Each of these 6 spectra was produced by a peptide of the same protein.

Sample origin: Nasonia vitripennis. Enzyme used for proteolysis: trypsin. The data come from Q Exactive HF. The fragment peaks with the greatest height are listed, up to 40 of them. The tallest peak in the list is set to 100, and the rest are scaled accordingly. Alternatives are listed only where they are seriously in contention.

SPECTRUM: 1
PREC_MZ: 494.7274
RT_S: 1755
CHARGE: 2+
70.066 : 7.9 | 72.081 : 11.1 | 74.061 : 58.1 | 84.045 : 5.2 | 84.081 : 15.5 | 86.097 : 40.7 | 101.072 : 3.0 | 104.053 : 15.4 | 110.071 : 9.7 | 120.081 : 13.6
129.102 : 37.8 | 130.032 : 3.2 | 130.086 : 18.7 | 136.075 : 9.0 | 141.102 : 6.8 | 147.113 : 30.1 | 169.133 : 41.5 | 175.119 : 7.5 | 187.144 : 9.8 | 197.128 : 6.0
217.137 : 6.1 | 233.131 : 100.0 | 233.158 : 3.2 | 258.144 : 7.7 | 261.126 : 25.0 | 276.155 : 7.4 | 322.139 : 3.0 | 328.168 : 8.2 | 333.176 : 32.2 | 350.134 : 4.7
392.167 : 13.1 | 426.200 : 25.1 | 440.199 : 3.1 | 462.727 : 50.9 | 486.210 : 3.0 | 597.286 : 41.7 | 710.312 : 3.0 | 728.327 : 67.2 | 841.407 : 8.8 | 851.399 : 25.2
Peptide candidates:
1) M(+15.99)LMTYGEK - 99%
Peak identities: 74.06 T immonium | 84.05 E-H2O immonium | 84.08 K-NH3 immonium | 86.10 L/I immonium | 104.05 M immonium | 129.10 y1-H2O | 130.09 y1-NH3 | 136.08 Y immonium | 147.11 y1 | 197.13 b2-CH4SO | 233.13 a2 | 258.14 y2-H2O | 261.13 b2 | 276.16 y2 | 322.14 internal TYG | 328.17 b3-CH4SO | 333.18 y3 | 350.13 internal YGE | 392.17 b3 | 462.73 precursor-CH4SO++ | 486.21 precursor-NH3++ | 597.29 y5 | 710.31 y6-H2O | 728.33 y6 | 841.41 y7

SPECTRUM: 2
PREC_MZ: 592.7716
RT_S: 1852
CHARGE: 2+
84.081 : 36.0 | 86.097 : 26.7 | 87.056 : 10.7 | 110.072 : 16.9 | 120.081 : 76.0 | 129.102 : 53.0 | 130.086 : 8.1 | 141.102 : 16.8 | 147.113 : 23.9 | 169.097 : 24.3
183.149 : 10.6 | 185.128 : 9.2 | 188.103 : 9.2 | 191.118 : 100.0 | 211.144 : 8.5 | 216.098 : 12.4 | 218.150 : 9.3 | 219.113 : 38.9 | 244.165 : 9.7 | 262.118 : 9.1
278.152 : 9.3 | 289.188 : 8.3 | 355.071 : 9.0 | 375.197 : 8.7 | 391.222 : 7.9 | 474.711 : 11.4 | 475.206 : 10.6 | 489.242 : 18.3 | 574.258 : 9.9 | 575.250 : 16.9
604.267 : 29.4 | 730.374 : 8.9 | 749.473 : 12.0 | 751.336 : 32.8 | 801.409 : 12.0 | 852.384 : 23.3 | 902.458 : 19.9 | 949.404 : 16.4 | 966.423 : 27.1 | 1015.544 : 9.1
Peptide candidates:
1) AFNTFDNGNGK - 99%
Peak identities: 84.08 K-NH3 immonium | 87.06 N immonium | 120.08 F immonium | 129.10 y1-H2O | 130.09 y1-NH3 | 147.11 y1 | 188.10 internal NT-CO | 191.12 a2 | 216.10 internal NT | 219.11 b2 | 262.12 internal FN | 375.20 y4 | 474.71 y9-H2O++ | 475.21 y9-NH3++ | 489.24 y5 | 604.27 y6 | 751.34 y7 | 852.38 y8 | 949.40 y9-NH3 | 966.42 y9

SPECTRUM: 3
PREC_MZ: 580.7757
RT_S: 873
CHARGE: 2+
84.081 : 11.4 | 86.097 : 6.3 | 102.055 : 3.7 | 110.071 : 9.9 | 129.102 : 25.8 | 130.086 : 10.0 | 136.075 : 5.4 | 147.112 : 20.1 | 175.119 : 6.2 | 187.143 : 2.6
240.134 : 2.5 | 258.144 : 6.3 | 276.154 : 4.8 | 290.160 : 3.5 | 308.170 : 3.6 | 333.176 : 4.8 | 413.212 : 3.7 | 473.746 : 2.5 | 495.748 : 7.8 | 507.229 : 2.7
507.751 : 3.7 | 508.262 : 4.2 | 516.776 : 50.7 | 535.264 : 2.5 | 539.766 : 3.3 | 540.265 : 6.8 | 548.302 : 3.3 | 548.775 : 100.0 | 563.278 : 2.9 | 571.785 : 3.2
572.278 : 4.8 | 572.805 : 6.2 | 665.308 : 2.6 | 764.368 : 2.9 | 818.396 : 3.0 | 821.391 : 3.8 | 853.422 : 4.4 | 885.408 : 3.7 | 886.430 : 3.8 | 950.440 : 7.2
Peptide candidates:
1) RM(+15.99)LM(+15.99)TYGEK - 99%
Peak identities: 84.08 K-NH3 immonium | 86.10 L/I immonium | 102.06 E immonium | 129.10 y1-H2O | 130.09 y1-NH3 | 136.08 Y immonium | 147.11 y1 | 258.14 y2-H2O | 276.15 y2 | 333.18 y3 | 548.78 precursor-CH4SO++ | 665.31 b5 | 821.39 b7-CH4SO | 950.44 b8-CH4SO

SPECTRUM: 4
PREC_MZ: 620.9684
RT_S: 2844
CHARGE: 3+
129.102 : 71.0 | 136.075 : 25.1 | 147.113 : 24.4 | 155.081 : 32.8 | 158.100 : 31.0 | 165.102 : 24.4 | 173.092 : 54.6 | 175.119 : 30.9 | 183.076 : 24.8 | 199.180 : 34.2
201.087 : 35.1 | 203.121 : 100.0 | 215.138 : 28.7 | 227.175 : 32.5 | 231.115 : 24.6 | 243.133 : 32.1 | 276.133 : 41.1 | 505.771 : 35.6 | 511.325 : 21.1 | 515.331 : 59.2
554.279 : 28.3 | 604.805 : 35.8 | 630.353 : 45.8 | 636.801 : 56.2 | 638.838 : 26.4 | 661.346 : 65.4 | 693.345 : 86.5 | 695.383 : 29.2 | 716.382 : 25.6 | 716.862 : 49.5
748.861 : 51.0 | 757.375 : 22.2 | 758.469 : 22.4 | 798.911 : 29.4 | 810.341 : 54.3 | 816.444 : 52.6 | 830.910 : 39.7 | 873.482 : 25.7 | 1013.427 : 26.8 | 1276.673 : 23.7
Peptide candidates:
1) EAFQLM(+15.99)DHDKDGILGR - 99%
Peak identities: 173.09 a2 | 175.12 y1 | 183.08 b2-H2O | 201.09 b2 | 505.77 y9++ | 515.33 y5 | 554.28 y10-H2O++ | 604.81 y11-CH4SO++ | 630.35 y6 | 636.80 y11++ | 661.35 y12-CH4SO++ | 693.35 y12++ | 748.86 y13-NH3++ | 757.38 y13++ | 798.91 y14-CH4SO++ | 830.91 y14++ | 873.48 y8

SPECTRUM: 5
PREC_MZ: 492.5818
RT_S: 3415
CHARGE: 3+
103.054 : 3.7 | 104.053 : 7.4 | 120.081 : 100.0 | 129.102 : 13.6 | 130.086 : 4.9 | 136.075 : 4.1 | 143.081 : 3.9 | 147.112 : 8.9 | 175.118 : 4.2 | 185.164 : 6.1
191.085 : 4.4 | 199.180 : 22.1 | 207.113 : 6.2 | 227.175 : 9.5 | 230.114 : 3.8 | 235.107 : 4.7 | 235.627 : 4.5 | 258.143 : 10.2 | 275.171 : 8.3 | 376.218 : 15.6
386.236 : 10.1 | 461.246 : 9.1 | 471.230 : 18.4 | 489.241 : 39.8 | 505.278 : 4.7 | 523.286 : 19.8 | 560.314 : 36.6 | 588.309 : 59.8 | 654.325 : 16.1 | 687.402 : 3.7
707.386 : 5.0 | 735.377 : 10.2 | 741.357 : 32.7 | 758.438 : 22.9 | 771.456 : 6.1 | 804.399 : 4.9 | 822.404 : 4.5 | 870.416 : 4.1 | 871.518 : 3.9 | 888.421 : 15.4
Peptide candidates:
1) RTGSSVFSMFTQK - 99%
Peak identities: 104.05 M immonium | 120.08 F immonium | 129.10 y1-H2O | 130.09 y1-NH3 | 147.11 y1 | 207.11 internal FS-CO | 230.11 internal TQ | 235.11 internal FS | 258.14 y2-NH3 | 275.17 y2 | 376.22 y3 | 461.25 a5 | 471.23 b5-H2O | 489.24 b5 | 505.28 y4-H2O | 523.29 y4 | 560.31 a6 | 588.31 b6 | 654.33 y5 | 707.39 a7 | 735.38 b7 | 741.36 y6 | 804.40 b8-H2O | 822.40 b8 | 870.42 y7-H2O | 888.42 y7

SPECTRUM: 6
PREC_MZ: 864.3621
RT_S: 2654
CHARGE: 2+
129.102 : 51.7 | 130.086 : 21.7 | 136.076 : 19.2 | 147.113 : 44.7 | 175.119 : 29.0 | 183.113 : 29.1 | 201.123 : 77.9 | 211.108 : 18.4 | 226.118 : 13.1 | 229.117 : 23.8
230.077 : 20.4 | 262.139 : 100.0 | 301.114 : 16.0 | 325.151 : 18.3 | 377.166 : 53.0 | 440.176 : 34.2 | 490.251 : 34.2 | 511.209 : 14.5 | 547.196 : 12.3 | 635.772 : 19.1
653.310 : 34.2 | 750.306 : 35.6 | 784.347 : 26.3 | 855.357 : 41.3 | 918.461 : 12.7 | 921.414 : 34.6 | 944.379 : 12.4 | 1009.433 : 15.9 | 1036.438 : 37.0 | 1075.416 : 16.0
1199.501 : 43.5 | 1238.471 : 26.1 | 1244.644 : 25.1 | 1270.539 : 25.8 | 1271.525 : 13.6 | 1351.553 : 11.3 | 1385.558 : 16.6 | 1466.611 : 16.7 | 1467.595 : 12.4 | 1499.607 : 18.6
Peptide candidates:
1) EVNDAYDHMYIDDK - 99%
Peak identities: 129.10 y1-H2O | 130.09 y1-NH3 | 136.08 Y immonium | 147.11 y1 | 201.12 a2 | 211.11 b2-H2O | 229.12 b2 | 230.08 internal ND | 262.14 y2 | 301.11 internal NDA | 325.15 b3-H2O | 377.17 y3 | 440.18 b4-H2O | 490.25 y4 | 511.21 b5-H2O | 547.20 internal YDHM | 635.77 y10++ | 653.31 y5 | 750.31 y12++ | 784.35 y6 | 855.36 precursor-H2O++ | 921.41 y7 | 944.38 b8 | 1036.44 y8 | 1075.42 b9 | 1199.50 y9 | 1238.47 b10 | 1270.54 y10 | 1351.55 b11 | 1385.56 y11 | 1499.61 y12

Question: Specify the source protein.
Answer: EF-hand domain-containing protein (100115182, K7IPE2).

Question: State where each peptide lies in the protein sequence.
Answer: RTGSSVFSMFTQK (61-73), EAFQLMDHDKDGILGR (80-95), AFNTFDNGNGK (152-162), RMLMTYGEK (170-178), MLMTYGEK (171-178), EVNDAYDHMYIDDK (183-196).

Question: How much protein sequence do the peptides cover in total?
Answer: The sequence coverage is 63 of 217 residues, equal to 29%.